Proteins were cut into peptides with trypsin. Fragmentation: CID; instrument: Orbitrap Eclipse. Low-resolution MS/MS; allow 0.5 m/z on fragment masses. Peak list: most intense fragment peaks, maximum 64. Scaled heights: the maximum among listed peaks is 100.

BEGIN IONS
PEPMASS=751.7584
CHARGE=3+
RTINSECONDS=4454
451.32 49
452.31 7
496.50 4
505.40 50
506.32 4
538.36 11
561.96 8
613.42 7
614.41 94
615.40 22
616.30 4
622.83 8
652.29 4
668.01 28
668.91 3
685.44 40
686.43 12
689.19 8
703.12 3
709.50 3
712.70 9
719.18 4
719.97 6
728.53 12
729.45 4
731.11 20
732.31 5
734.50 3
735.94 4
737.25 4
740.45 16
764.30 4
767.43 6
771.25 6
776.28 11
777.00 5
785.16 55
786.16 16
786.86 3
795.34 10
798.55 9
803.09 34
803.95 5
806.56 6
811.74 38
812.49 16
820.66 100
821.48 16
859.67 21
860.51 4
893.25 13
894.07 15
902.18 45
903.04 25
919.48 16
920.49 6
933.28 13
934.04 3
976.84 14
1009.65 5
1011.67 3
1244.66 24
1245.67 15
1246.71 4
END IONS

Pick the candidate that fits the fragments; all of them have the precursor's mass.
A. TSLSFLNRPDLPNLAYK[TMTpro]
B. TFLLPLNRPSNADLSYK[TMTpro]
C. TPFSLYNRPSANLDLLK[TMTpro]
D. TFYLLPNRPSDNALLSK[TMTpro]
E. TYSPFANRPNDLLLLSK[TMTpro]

(A)
b and y ions matched to peaks: 19 for A, 8 for B, 5 for C, 6 for D and 7 for E.

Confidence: very high
Peak labels: 451.32 [y1], 614.41 [y2], 685.44 [y3], 798.55 [y4], 1009.65 [y6], 505.40 [y6(2+)], 561.96 [y7(2+)], 668.01 [y9(2+)], 803.09 [y11(2+)], 859.67 [y12(2+)], 933.28 [y13(2+)], 976.84 [y14(2+)], 919.48 [b8], 1244.66 [b11], 622.83 [b11(2+)], 728.53 [b13(2+)], 785.16 [b14(2+)], 820.66 [b15(2+)], 902.18 [b16(2+)], 452.31 [y1 iso1], 615.40 [y2 iso1], 686.43 [y3 iso1], 920.49 [b8 iso1], 1245.67 [b11 iso1]